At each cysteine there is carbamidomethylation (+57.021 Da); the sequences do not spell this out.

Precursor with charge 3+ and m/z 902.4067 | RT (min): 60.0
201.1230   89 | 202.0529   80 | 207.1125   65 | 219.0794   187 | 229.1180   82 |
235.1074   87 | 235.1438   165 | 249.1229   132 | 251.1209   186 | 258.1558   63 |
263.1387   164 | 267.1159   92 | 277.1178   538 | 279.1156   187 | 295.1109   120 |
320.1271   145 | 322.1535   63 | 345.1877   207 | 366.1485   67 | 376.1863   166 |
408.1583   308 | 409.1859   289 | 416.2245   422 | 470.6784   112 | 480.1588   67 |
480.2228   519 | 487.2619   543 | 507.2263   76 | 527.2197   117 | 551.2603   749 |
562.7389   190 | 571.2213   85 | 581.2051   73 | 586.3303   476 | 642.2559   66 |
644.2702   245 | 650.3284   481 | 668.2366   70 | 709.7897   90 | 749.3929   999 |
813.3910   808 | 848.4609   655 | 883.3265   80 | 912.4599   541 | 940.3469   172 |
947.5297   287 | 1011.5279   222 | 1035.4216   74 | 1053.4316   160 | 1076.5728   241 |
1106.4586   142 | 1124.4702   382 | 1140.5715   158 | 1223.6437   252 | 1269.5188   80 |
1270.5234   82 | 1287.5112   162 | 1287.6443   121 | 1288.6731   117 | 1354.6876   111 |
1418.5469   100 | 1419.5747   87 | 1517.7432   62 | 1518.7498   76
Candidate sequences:
#1 AM[Oxidation]TCTSSQGLAYMFEVVYVAASM[Oxidation]R 0.99
Mods: oxidation on M2 and oxidation on M23
Theoretical neutral mass: 2704.2005 Da
Mass error: -0.8 ppm
Intensity explained: 90%
Protein: Pyruvate synthase subunit PorA (porA, F4LRY4)
Taxon: Tepidanaerobacter acetatoxydans
Residues whose order the peaks leave open: A1-M2, S7-Q8, Y12-M13, M23-R24
Ion assignments: 201.12 internal-EV-CO | 207.11 internal-AY-CO | 219.08 b2 | 229.12 internal-EV | 235.11 internal-AY | 235.14 internal-VY-CO | 249.12 internal-FE-CO | 251.12 internal-MF-CO | 258.16 y2-CH4SO | 263.14 internal-VY | 267.12 internal-YM-CO | 277.12 internal-FE | 279.12 internal-MF | 295.11 internal-YM | 320.13 b3 | 322.15 y2 | 345.19 y3-CH4SO | 366.15 internal-AYM | 376.19 internal-FEV | 408.16 internal-MFE | 409.19 y3 | 416.22 y4-CH4SO | 480.16 b4 | 480.22 y4 | 487.26 y5-CH4SO | 507.23 internal-MFEV | 551.26 y5 | 571.22 internal-YMFE | 581.21 b5 | 586.33 y6-CH4SO | 650.33 y6 | 668.24 b6 | 749.39 y7-CH4SO | 813.39 y7 | 848.46 y8-CH4SO | 883.33 b8 | 912.46 y8 | 940.35 b9 | 947.53 y9-CH4SO | 1011.53 y9 | 1035.42 b10-H2O | 1053.43 b10 | 1076.57 y10-CH4SO | 1106.46 b11-H2O | 1124.47 b11 | 1140.57 y10 | 1223.64 y11-CH4SO | 1269.52 b12-H2O | 1270.52 b12-H2O isotope | 1287.64 y11 | 1354.69 y12-CH4SO | 1517.74 y13-CH4SO | 1518.75 y13-CH4SO isotope

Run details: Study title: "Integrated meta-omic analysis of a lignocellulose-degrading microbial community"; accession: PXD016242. Sample details: organism: SEM1b microbial consortium (Ruminiclostridium thermocellum, Coprothermobacter proteolyticus, Methanothermobacter thermautotrophicus and others); material: cells from culture; medium: spruce cellulose medium; time: 18 h. The proteins were cleaved with trypsin. MS/MS on Q Exactive, fragmentation by HCD.